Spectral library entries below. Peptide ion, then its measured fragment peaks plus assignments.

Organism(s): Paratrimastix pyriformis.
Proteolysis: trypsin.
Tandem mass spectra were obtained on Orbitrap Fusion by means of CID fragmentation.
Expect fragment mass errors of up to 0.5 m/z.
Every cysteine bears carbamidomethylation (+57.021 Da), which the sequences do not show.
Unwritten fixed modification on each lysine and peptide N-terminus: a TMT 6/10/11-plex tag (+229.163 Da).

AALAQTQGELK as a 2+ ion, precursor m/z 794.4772
m/z:230.3 | i:10 / m/z:273.3 | i:7 | id:a1 / m/z:301.2 | i:20 | id:b1 /
m/z:344.2 | i:8 | id:a2 / m/z:371.6 | i:4 / m/z:372.3 | i:37 | id:b2 /
m/z:373.3 | i:2 | id:b2+i / m/z:376.3 | i:30 | id:y1 / m/z:457.3 | i:8 | id:a3 /
m/z:485.4 | i:52 | id:b3 / m/z:489.4 | i:37 | id:y2 / m/z:490.4 | i:2 | id:y2+i /
m/z:528.4 | i:3 | id:a4 / m/z:556.4 | i:40 | id:b4 / m/z:573.4 | i:5 /
m/z:600.4 | i:2 / m/z:618.4 | i:7 | id:y3 / m/z:656.3 | i:5 /
m/z:675.4 | i:39 | id:y4 / m/z:684.4 | i:41 | id:b5 / m/z:685.5 | i:3 | id:b5+i /
m/z:715.5 | i:5 / m/z:717.1 | i:7 / m/z:741.4 | i:6 /
m/z:757.4 | i:2 / m/z:763.6 | i:4 / m/z:767.4 | i:4 | id:b6-H2O /
m/z:771.4 | i:2 / m/z:772.5 | i:12 / m/z:776.7 | i:7 /
m/z:785.0 | i:2 / m/z:785.9 | i:100 | id:precursor-H2O^2 / m/z:802.3 | i:3 /
m/z:803.4 | i:11 | id:y5 / m/z:885.5 | i:3 / m/z:886.5 | i:2 /
m/z:895.6 | i:6 | id:b7-H2O / m/z:904.6 | i:48 | id:y6 / m/z:905.9 | i:3 /
m/z:913.6 | i:22 | id:b7 / m/z:970.7 | i:8 | id:b8 / m/z:1014.6 | i:4 | id:y7-H2O /
m/z:1015.6 | i:16 | id:y7-NH3 / m/z:1032.8 | i:33 | id:y7 / m/z:1071.8 | i:4 /
m/z:1085.6 | i:2 | id:y8-H2O / m/z:1099.8 | i:40 | id:b9 / m/z:1103.9 | i:65 | id:y8 /
m/z:1212.8 | i:25 | id:b10 / m/z:1213.8 | i:2 | id:b10+i / m/z:1216.8 | i:25 | id:y9 /
m/z:1217.7 | i:3 | id:y9+i / m/z:1230.8 | i:5 / m/z:1287.8 | i:24 | id:y10 /
m/z:1289.1 | i:3 / m/z:1358.9 | i:16 / m/z:1412.9 | i:2 /
m/z:1416.0 | i:5 / m/z:1429.9 | i:18 / m/z:1430.9 | i:16 /
m/z:1431.9 | i:4 / m/z:1433.0 | i:32 / m/z:1433.9 | i:20 /
m/z:1434.7 | i:3
P(correct): 99%

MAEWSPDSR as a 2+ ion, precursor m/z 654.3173
m/z:230.2 | i:16 / m/z:262.2 | i:63 | id:y2 / m/z:359.2 | i:7 | id:y3-H2O /
m/z:361.1 | i:7 | id:b1 / m/z:376.3 | i:17 / m/z:429.2 | i:6 /
m/z:457.1 | i:7 | id:y4-NH3 / m/z:458.0 | i:9 / m/z:473.3 | i:7 /
m/z:490.2 | i:6 / m/z:491.1 | i:5 / m/z:532.1 | i:10 /
m/z:533.3 | i:7 / m/z:537.2 | i:15 / m/z:539.3 | i:6 /
m/z:543.4 | i:7 / m/z:551.9 | i:12 / m/z:557.4 | i:8 /
m/z:561.3 | i:21 | id:y5 or b3 / m/z:564.4 | i:6 / m/z:579.6 | i:10 /
m/z:585.2 | i:5 / m/z:588.2 | i:22 / m/z:604.3 | i:15 /
m/z:606.9 | i:5 / m/z:608.1 | i:5 / m/z:618.1 | i:5 /
m/z:618.9 | i:6 / m/z:621.7 | i:6 / m/z:622.3 | i:94 /
m/z:623.4 | i:6 / m/z:627.4 | i:16 / m/z:631.2 | i:5 /
m/z:631.9 | i:9 / m/z:632.8 | i:10 / m/z:633.9 | i:7 /
m/z:636.2 | i:14 / m/z:638.4 | i:8 / m/z:639.3 | i:9 /
m/z:642.1 | i:7 / m/z:645.4 | i:48 | id:precursor-H2O^2 / m/z:647.6 | i:6 /
m/z:717.6 | i:6 / m/z:747.3 | i:24 | id:y6 or b4 / m/z:751.3 | i:5 /
m/z:771.4 | i:10 / m/z:789.4 | i:9 / m/z:818.5 | i:5 /
m/z:819.6 | i:6 / m/z:834.5 | i:20 | id:b5 / m/z:859.3 | i:6 /
m/z:932.6 | i:10 / m/z:947.4 | i:12 | id:y8 / m/z:949.5 | i:8 /
m/z:950.5 | i:5 / m/z:981.3 | i:6 / m/z:1046.6 | i:100 | id:b7 /
m/z:1047.4 | i:6 / m/z:1078.6 | i:7 / m/z:1149.8 | i:7 /
m/z:1150.7 | i:22 / m/z:1151.8 | i:9 / m/z:1152.7 | i:19 /
m/z:1153.8 | i:7
P(correct): 95%

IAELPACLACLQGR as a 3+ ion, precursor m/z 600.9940
m/z:230.3 | i:8 / m/z:232.2 | i:36 | id:y2 / m/z:301.3 | i:11 /
m/z:329.4 | i:6 / m/z:343.2 | i:6 | id:b1 / m/z:352.8 | i:9 | id:y6^2 /
m/z:360.3 | i:36 | id:y3 / m/z:376.3 | i:14 / m/z:377.4 | i:10 /
m/z:409.3 | i:8 | id:y7^2 / m/z:412.8 | i:7 / m/z:421.3 | i:14 /
m/z:447.3 | i:16 / m/z:448.2 | i:11 / m/z:449.3 | i:8 /
m/z:455.3 | i:6 | id:y4-H2O / m/z:473.3 | i:30 | id:y4 / m/z:489.3 | i:16 | id:y8^2 /
m/z:492.8 | i:41 | id:b7^2 / m/z:503.8 | i:45 / m/z:504.9 | i:8 /
m/z:539.4 | i:11 / m/z:540.4 | i:6 / m/z:542.2 | i:8 /
m/z:543.2 | i:10 | id:b3 / m/z:549.3 | i:49 | id:b8^2 / m/z:551.6 | i:6 /
m/z:564.5 | i:10 / m/z:565.7 | i:10 / m/z:573.3 | i:35 | id:y10^2 /
m/z:583.3 | i:14 / m/z:584.9 | i:100 | id:b9^2 / m/z:586.6 | i:7 /
m/z:589.2 | i:9 / m/z:592.0 | i:23 / m/z:595.1 | i:5 | id:precursor-H2O^3 /
m/z:615.6 | i:6 / m/z:619.3 | i:14 / m/z:631.3 | i:6 /
m/z:633.3 | i:53 | id:y5 / m/z:655.5 | i:8 / m/z:656.4 | i:53 | id:b4 /
m/z:664.9 | i:42 | id:b10^2 / m/z:675.9 | i:55 / m/z:693.3 | i:8 /
m/z:699.3 | i:10 / m/z:700.5 | i:10 / m/z:704.3 | i:54 | id:y6 /
m/z:721.5 | i:44 | id:b11^2 / m/z:753.3 | i:10 | id:b5 / m/z:756.6 | i:6 /
m/z:779.6 | i:8 / m/z:785.4 | i:15 | id:b12^2 / m/z:813.7 | i:6 /
m/z:814.3 | i:9 | id:b13^2 / m/z:817.4 | i:22 | id:y7 / m/z:824.4 | i:20 | id:b6 /
m/z:893.4 | i:6 / m/z:914.4 | i:6 / m/z:977.5 | i:6 | id:y8 /
m/z:984.5 | i:14 | id:b7 / m/z:1043.7 | i:7 / m/z:1044.7 | i:10 /
m/z:1045.7 | i:6
P(correct): 99%

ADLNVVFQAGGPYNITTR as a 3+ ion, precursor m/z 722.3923
m/z:276.2 | i:13 | id:y2 / m/z:371.9 | i:6 / m/z:375.3 | i:4 /
m/z:376.3 | i:9 / m/z:377.3 | i:15 | id:y3 / m/z:378.2 | i:3 | id:y3+i /
m/z:421.5 | i:21 | id:b6^2 / m/z:432.6 | i:4 / m/z:433.2 | i:3 /
m/z:461.3 | i:5 | id:y8^2 / m/z:473.3 | i:41 | id:y4-NH3 / m/z:474.3 | i:14 | id:y4-NH3+i /
m/z:490.1 | i:7 / m/z:495.0 | i:28 | id:b7^2 / m/z:525.5 | i:7 | id:y10^2 /
m/z:545.3 | i:5 / m/z:558.8 | i:7 / m/z:559.5 | i:5 /
m/z:580.6 | i:4 / m/z:585.7 | i:4 / m/z:589.5 | i:7 | id:y11^2 /
m/z:594.5 | i:100 | id:b9^2 / m/z:595.7 | i:4 / m/z:601.8 | i:4 /
m/z:604.2 | i:4 | id:y5 / m/z:622.8 | i:25 | id:b10^2 / m/z:623.5 | i:15 /
m/z:643.4 | i:9 | id:b4 / m/z:651.4 | i:10 | id:b11^2 / m/z:652.0 | i:12 /
m/z:652.9 | i:5 / m/z:659.4 | i:6 / m/z:663.1 | i:15 | id:y12^2 /
m/z:679.1 | i:19 / m/z:688.1 | i:12 / m/z:691.5 | i:4 /
m/z:692.4 | i:3 / m/z:705.1 | i:5 / m/z:711.0 | i:31 /
m/z:738.2 | i:3 / m/z:742.5 | i:15 | id:b5 / m/z:743.5 | i:7 | id:b5+i /
m/z:745.7 | i:8 / m/z:774.4 | i:8 / m/z:824.6 | i:3 | id:b6-NH3 /
m/z:838.8 | i:80 | id:b14^2 / m/z:840.1 | i:5 / m/z:841.5 | i:40 | id:b6 /
m/z:842.6 | i:18 | id:b6+i / m/z:845.7 | i:4 / m/z:864.4 | i:20 | id:y7 /
m/z:865.5 | i:9 | id:y7+i / m/z:886.8 | i:17 / m/z:895.4 | i:36 | id:b15^2 /
m/z:896.7 | i:4 / m/z:921.5 | i:24 | id:y8 / m/z:922.5 | i:20 /
m/z:946.0 | i:5 / m/z:978.5 | i:41 | id:y9 / m/z:979.6 | i:34 /
m/z:988.6 | i:8 | id:b7 / m/z:989.9 | i:9 / m/z:1049.6 | i:12 | id:y10 /
m/z:1050.5 | i:8 | id:y10+i
P(correct): 99%

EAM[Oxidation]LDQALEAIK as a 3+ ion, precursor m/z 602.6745
m/z:230.2 | i:1 / m/z:243.2 | i:2 / m/z:248.3 | i:1 /
m/z:314.3 | i:3 / m/z:345.5 | i:3 | id:y4^2 / m/z:375.3 | i:3 /
m/z:376.3 | i:71 | id:y1 / m/z:377.2 | i:7 | id:y1+i / m/z:401.7 | i:2 | id:y5^2 /
m/z:403.2 | i:2 / m/z:411.8 | i:1 / m/z:437.4 | i:1 /
m/z:467.2 | i:4 | id:b6^2 / m/z:471.4 | i:2 | id:y2-H2O / m/z:488.6 | i:3 /
m/z:489.4 | i:45 | id:y2 / m/z:490.4 | i:5 | id:y2+i / m/z:493.9 | i:2 /
m/z:501.6 | i:2 / m/z:502.8 | i:38 | id:b7^2 / m/z:503.6 | i:3 /
m/z:520.2 | i:1 / m/z:528.2 | i:1 / m/z:542.4 | i:2 /
m/z:554.2 | i:1 / m/z:555.2 | i:2 / m/z:557.3 | i:1 /
m/z:558.2 | i:1 / m/z:559.3 | i:37 / m/z:560.4 | i:25 /
m/z:561.4 | i:3 / m/z:564.5 | i:2 / m/z:570.4 | i:1 /
m/z:572.2 | i:1 / m/z:573.1 | i:1 / m/z:577.2 | i:2 /
m/z:578.5 | i:1 / m/z:582.1 | i:1 / m/z:585.9 | i:11 /
m/z:590.9 | i:2 / m/z:593.7 | i:7 / m/z:596.6 | i:1 /
m/z:614.9 | i:1 / m/z:623.9 | i:55 | id:b9^2 / m/z:631.2 | i:2 /
m/z:632.4 | i:3 / m/z:650.5 | i:2 / m/z:658.5 | i:2 /
m/z:659.3 | i:100 | id:b10^2 / m/z:660.5 | i:5 / m/z:662.1 | i:1 /
m/z:671.3 | i:2 / m/z:689.4 | i:15 / m/z:690.4 | i:3 | id:b4 /
m/z:707.0 | i:1 / m/z:715.0 | i:3 / m/z:716.0 | i:87 | id:b11^2 /
m/z:802.8 | i:3 / m/z:805.4 | i:2 / m/z:884.7 | i:1 /
m/z:933.5 | i:4 | id:b6 / m/z:1004.7 | i:12 | id:b7 / m/z:1117.6 | i:2 | id:b8
P(correct): 99%